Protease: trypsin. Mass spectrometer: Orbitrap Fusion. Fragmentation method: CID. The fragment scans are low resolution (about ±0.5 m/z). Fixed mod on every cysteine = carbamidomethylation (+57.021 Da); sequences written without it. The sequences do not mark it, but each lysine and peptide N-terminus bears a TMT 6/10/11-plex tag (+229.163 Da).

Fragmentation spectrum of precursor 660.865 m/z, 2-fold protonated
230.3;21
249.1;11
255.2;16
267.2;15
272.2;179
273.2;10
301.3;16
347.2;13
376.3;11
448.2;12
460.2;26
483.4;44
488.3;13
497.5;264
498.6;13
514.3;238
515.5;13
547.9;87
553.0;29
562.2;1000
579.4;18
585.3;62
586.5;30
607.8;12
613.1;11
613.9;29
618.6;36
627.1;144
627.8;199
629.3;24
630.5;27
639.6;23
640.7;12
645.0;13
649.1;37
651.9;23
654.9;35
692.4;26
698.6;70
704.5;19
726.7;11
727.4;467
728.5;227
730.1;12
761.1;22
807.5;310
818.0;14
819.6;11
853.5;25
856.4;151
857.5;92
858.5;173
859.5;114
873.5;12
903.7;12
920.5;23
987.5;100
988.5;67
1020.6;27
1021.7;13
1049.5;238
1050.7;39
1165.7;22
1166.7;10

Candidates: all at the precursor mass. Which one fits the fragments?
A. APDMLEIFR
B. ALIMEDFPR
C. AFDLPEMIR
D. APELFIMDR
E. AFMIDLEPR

Answer: E, AFMIDLEPR.

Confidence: 99%
Fragment ions: 807.5 is b5 | 1049.5 is b7 | 514.3 is y4 | 272.2 is y2 | 856.4 is y7-NH3 | 857.5 is y7-NH3 iso1 | 1050.7 is b7 iso1 | 1020.6 is y8 | 692.4 is b4 | 629.3 is y5 | 920.5 is b6 | 651.9 is parent-H2O 2+ | 1021.7 is y8 iso1